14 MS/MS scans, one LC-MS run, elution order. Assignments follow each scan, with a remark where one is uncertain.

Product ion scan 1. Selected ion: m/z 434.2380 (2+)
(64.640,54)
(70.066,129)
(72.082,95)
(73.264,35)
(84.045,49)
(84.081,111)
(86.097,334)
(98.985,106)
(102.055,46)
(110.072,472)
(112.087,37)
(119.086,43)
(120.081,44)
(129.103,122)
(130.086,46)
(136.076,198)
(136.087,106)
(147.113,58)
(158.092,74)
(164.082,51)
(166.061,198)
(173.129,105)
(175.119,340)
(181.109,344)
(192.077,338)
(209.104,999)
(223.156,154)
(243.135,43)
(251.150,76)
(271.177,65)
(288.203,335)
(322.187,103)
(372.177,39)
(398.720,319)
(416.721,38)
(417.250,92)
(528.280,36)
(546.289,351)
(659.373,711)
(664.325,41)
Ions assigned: 175.119 y1; 288.203 y2; 417.250 y3; 546.289 y4; 659.373 y5; 398.720 y6^2; 209.104 b2; 322.187 b3; 158.092 y1-17; 271.177 y2-17; 528.280 y4-18; 181.109 a2; 223.156 HI-28 internal; 243.135 IE internal; 251.150 HI internal; 372.177 IEE internal; 84.045 immonium E-18; 86.097 immonium L/I; 102.055 immonium E; 110.072 immonium H; 112.087 immonium R-17
Interpretation: AHIEELR
Est. probability: 0.99
Cleavages seen: 6 of 6
Organism: Homo sapiens

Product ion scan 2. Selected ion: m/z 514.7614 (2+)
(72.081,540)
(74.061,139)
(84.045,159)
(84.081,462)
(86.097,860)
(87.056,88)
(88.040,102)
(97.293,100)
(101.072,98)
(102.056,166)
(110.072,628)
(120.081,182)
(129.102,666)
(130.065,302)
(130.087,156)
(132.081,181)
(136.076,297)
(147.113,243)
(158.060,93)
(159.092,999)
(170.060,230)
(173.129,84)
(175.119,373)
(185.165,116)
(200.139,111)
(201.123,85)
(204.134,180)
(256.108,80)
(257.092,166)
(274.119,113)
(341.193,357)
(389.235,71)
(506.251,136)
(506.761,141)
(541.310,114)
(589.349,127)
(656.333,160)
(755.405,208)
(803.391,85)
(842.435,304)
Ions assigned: 147.113 y1; 204.134 y2; 341.193 y3; 541.310 y5; 656.333 y6; 755.405 y7; 842.435 y8; 274.119 b2; 129.102 y1-18; 130.087 y1-17; 256.108 b2-18; 506.251 precursor-17^2; 173.129 SI-28 internal; 201.123 SI internal; 72.081 immonium V; 84.081 immonium K-17; 86.097 immonium L/I; 88.040 immonium D; 110.072 immonium H; 159.092 immonium W
Interpretation: WSVDSIHGK
Est. probability: 0.99
Cleavages seen: 7 of 8
Organism: Homo sapiens

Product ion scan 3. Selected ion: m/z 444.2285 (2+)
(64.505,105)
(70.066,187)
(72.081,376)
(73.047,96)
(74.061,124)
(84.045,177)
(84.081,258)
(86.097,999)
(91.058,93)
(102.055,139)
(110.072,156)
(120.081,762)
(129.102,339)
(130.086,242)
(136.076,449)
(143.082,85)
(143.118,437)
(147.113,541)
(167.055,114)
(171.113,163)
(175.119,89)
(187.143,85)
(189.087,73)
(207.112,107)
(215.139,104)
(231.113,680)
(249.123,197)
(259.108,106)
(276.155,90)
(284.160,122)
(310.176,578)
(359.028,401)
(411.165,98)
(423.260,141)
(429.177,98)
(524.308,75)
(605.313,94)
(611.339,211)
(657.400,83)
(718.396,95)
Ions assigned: 147.113 y1; 310.176 y2; 423.260 y3; 524.308 y4; 611.339 y5; 129.102 y1-18; 130.086 y1-17; 259.108 b2-18; 102.055 a1; 249.123 a2; 187.143 TI-28 internal; 189.087 ST internal; 215.139 TI internal; 74.061 immonium T; 84.045 immonium E-18; 84.081 immonium K-17; 86.097 immonium L/I; 120.081 immonium F; 136.076 immonium Y
Interpretation: EFSTIYK
Est. probability: 0.99
Cleavages seen: 5 of 6
Organism: Homo sapiens

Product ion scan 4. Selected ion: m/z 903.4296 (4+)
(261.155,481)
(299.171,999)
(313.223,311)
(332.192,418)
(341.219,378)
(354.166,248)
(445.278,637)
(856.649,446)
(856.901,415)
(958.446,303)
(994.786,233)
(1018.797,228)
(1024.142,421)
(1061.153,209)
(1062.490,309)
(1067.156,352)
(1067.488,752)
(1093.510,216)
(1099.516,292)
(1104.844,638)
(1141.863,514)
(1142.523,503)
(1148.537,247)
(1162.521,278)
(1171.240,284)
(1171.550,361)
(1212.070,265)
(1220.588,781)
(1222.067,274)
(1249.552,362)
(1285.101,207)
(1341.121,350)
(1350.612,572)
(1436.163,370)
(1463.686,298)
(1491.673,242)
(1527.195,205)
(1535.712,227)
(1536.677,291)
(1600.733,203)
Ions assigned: no ion series assigned
Interpretation: no reliable match

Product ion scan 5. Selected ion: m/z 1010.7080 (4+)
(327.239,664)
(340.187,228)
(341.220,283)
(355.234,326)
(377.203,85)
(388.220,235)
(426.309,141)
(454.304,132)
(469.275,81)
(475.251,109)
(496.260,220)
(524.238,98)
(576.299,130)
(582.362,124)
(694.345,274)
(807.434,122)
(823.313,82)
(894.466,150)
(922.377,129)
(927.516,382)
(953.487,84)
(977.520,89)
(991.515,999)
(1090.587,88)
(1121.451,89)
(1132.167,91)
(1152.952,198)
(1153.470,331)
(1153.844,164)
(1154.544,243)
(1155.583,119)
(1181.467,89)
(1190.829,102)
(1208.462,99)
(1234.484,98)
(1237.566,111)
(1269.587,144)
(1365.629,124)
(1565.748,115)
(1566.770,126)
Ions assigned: 377.203 y3; 524.238 y4; 694.345 y6; 807.434 y7; 894.466 y8; 991.515 y9; 496.260 y9^2; 355.234 b4; 454.304 b5; 582.362 b6; 927.516 y9-64; 327.239 a4; 426.309 a5; 341.220 IVQ internal
Interpretation: LAGIVQPNDGQC(pam)HVGSDNHYSASTTM(ox)DYPSLGLM(ox)TEK
Est. probability: 0.90
Cleavages seen: 9 of 36
Organism: Homo sapiens
Likely interfering peptide: IPEISIQDM(ox)TAQVTSPSGK (2+), giving 340.187 b3; 388.220 y4; 475.251 y5; 576.299 y6; 1237.566 y12; 1365.629 y13; 1565.748 y15

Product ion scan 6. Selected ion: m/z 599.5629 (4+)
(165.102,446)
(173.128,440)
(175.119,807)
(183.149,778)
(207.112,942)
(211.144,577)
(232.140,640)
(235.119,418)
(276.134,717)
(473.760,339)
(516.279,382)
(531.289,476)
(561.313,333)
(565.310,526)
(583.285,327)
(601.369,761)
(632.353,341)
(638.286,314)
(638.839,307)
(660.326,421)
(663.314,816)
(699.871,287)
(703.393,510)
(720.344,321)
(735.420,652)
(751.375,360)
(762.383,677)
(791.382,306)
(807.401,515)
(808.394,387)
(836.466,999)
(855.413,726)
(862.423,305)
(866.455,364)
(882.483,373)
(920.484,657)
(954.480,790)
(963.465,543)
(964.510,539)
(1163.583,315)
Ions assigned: 175.119 y1; 232.140 y2; 531.289 y5; 882.483 y8; 699.871 y13^2; 638.286 b6; 751.375 b7
Interpretation: NDASHLLVFTTDAKTHIALDGR
Est. probability: 0.90
Cleavages seen: 7 of 21
Organism: Homo sapiens

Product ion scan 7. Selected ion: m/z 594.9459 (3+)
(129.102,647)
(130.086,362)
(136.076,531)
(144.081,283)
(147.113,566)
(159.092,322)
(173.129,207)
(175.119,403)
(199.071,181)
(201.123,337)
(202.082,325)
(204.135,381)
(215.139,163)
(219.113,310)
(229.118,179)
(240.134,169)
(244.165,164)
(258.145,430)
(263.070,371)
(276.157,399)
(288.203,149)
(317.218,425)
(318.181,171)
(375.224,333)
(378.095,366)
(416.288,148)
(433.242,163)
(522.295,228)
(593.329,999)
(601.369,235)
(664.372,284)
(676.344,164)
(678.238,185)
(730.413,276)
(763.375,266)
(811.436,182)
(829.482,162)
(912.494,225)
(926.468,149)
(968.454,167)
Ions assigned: 147.113 y1; 204.135 y2; 317.218 y3; 416.288 y4; 244.165 y5^2; 601.369 y6; 730.413 y7; 829.482 y8; 202.082 b2; 678.238 b6; 129.102 y1-18; 130.086 y1-17; 378.095 DM(ox)D internal
Interpretation: SNVDM(ox)DFEVENAVLGK
Est. probability: 0.99
Cleavages seen: 10 of 15
Organism: Homo sapiens

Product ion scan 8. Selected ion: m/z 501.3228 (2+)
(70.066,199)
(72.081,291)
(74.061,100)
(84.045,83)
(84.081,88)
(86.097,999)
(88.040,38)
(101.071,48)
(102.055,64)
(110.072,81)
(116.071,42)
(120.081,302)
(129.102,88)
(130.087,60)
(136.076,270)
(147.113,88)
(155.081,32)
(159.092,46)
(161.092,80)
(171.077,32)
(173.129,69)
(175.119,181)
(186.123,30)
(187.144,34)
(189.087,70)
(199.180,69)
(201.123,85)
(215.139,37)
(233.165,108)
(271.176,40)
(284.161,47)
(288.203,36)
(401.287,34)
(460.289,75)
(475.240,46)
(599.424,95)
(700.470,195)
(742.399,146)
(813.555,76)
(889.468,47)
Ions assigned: 175.119 y1; 288.203 y2; 401.287 y3; 599.424 y5; 700.470 y6; 813.555 y7; 189.087 b2; 271.176 y2-17; 171.077 b2-18; 284.161 b3-18; 74.061 a1; 161.092 a2; 173.129 SL-28 internal; 187.144 LT-28 internal; 201.123 SL internal; 215.139 LT internal; 72.081 immonium V; 86.097 immonium L/I
Interpretation: TSLTVVLLR
Est. probability: 0.99
Cleavages seen: 6 of 8
Organism: Homo sapiens

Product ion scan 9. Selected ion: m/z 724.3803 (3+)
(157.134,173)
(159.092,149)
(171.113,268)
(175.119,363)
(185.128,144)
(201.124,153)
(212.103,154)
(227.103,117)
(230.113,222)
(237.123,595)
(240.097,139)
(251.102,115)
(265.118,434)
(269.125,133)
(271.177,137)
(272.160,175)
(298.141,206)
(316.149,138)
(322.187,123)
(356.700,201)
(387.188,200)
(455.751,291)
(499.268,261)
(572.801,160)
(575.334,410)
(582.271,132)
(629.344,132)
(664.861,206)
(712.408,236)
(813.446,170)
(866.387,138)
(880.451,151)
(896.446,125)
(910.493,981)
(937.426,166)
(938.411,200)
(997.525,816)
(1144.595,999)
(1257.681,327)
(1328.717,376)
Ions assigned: 175.119 y1; 575.334 y5; 356.700 y6^2; 813.446 y7; 910.493 y8; 455.751 y8^2; 997.525 y9; 499.268 y9^2; 1144.595 y10; 572.801 y10^2; 1257.681 y11; 629.344 y11^2; 1328.717 y12; 664.861 y12^2; 171.113 b2; 272.160 b3; 271.177 y2-17; 896.446 b9-18; 157.134 IA-28 internal; 185.128 IA internal; 201.124 SI internal; 212.103 TQ-18 internal; 230.113 TQ internal; 298.141 DSI-18 internal; 316.149 DSI internal; 387.188 DSIA internal
Interpretation: IGTQQDSIAIFSPTHGMVIR
Est. probability: 0.99
Cleavages seen: 11 of 19
Organism: Homo sapiens

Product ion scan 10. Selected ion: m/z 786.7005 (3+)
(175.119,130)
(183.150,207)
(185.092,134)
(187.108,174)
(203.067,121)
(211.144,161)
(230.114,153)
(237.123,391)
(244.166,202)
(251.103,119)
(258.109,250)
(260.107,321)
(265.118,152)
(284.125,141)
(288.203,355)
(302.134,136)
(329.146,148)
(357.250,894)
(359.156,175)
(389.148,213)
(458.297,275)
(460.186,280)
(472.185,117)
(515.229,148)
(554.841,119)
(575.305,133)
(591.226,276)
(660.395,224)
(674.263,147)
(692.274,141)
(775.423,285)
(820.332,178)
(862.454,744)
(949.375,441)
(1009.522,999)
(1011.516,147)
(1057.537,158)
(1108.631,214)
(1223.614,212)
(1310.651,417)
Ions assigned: 357.250 y3; 458.297 y4; 660.395 y6; 775.423 y7; 862.454 y8; 1009.522 y9; 1223.614 y11; 1310.651 y12; 260.107 b2; 389.148 b3; 460.186 b4; 591.226 b5; 692.274 b6; 820.332 b7; 949.375 b8; 674.263 b6-18; 183.150 PI-28 internal; 187.108 VS internal; 203.067 SD internal; 211.144 PI internal; 230.114 TQ internal; 258.109 QE internal; 284.125 VSD-18 internal; 302.134 VSD internal; 329.146 QEA internal; 359.156 TQE internal
Interpretation: MQEAMTQEVSDVFSDTTTPIK
Est. probability: 0.99
Cleavages seen: 15 of 20
Organism: Homo sapiens

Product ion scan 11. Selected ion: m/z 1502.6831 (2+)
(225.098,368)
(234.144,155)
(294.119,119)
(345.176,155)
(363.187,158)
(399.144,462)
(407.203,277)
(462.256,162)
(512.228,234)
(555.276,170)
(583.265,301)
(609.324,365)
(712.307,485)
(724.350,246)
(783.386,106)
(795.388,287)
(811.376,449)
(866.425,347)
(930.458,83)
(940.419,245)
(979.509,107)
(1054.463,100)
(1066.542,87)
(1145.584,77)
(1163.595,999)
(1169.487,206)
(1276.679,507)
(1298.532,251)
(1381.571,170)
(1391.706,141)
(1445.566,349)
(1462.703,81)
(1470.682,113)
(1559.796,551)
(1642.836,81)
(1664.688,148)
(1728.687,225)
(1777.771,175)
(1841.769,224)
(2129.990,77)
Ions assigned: 234.144 y2; 363.187 y3; 462.256 y4; 609.324 y5; 724.350 y6; 795.388 y7; 866.425 y8; 979.509 y9; 1066.542 y10; 1163.595 y11; 1276.679 y12; 1391.706 y13; 1559.796 y15; 225.098 b2; 399.144 b3; 512.228 b4; 583.265 b5; 712.307 b6; 811.376 b7; 940.419 b8; 1054.463 b9; 1169.487 b10; 1298.532 b11; 1445.566 b12; 1728.687 b15; 1841.769 b16; 345.176 y3-18; 1145.584 y11-18; 1642.836 y16-64; 2129.990 y20-64; 1381.571 b12-64; 1664.688 b15-64; 1777.771 b16-64; 783.386 a7; 1470.682 precursor-64^2; 555.276 PSLAAD internal
Interpretation: SHC(pam)IAEVENDEM(ox)PADLPSLAADFVESK
Est. probability: 0.99
Cleavages seen: 23 of 26
Organism: Homo sapiens

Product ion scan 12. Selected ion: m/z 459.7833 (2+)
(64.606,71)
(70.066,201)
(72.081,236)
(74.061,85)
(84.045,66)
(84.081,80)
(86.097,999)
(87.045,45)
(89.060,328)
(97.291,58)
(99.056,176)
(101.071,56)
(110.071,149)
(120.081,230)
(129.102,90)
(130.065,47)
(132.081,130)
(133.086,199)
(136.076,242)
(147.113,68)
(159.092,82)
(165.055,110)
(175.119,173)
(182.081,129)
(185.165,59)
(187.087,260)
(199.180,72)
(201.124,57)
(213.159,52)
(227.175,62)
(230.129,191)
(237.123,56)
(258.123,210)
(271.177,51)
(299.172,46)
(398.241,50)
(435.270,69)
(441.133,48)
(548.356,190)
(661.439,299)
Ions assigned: 175.119 y1; 435.270 y3; 548.356 y4; 661.439 y5; 258.123 b2; 271.177 y2-17; 230.129 a2; 199.180 LL-28 internal; 227.175 LL internal; 86.097 immonium L/I; 120.081 immonium F; 159.092 immonium W
Interpretation: AWLLFLR
Est. probability: 0.98
Cleavages seen: 4 of 6
Organism: Homo sapiens

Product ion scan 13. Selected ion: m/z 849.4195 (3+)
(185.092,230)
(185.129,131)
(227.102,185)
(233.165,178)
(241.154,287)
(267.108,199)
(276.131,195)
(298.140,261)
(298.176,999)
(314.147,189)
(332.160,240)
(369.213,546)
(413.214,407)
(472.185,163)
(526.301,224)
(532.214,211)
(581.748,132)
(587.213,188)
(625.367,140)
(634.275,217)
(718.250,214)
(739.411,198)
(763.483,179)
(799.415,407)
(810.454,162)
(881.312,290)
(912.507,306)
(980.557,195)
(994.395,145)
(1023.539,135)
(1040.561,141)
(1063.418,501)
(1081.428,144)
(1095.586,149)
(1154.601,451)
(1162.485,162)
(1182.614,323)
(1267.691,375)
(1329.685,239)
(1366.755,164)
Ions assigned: 413.214 y3; 526.301 y4; 625.367 y5; 799.415 y6; 912.507 y7; 1040.561 y8; 1154.601 y9; 1267.691 y10; 1366.755 y11; 718.250 b6; 881.312 b7; 994.395 b8; 1081.428 b9; 1023.539 y8-17; 1063.418 b9-18; 1162.485 b10-18; 267.108 HE internal; 472.185 PC(pam)AE internal; 587.213 PC(pam)AED internal
Interpretation: MPC(pam)AEDYLSVVLNQLC(pam)VLHEK
Est. probability: 0.99
Cleavages seen: 13 of 20
Organism: Homo sapiens

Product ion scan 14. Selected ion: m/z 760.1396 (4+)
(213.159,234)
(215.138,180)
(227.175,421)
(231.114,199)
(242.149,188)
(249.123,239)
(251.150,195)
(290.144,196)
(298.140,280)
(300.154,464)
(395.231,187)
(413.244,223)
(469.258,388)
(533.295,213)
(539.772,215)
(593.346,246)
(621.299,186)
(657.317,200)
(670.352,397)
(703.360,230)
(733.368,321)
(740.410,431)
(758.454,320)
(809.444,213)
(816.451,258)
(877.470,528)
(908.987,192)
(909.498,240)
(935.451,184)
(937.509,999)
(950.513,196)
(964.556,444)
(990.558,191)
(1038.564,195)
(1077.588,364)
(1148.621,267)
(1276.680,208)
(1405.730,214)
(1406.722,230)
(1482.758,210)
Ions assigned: 593.346 y5; 740.410 y6; 877.470 y7; 990.558 y8; 1077.588 y9; 1148.621 y10; 1276.680 y11; 1405.730 y12; 703.360 y12^2; 816.451 y14^2; 908.987 y16^2; 300.154 b3; 413.244 b4; 395.231 b4-18; 1406.722 y12 iso1
Interpretation: EAVLIQAGEYM(ox)GQLLEQASLHFFVTAR
Est. probability: 0.90
Cleavages seen: 12 of 26
Organism: Homo sapiens
Likely interfering peptide: LLSHC(pam)LLVTLAAHLPAEFTPAVHASLDK (4+), giving 227.175 b2; 533.295 y5; 670.352 y6; 937.509 y9; 1038.564 y10; 1482.758 y14

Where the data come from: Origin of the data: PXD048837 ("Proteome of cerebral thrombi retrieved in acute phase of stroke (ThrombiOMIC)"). The sample originates from Homo sapiens. Protease for the digest: trypsin. Fragmentation was carried out by HCD, with Q Exactive as the instrument.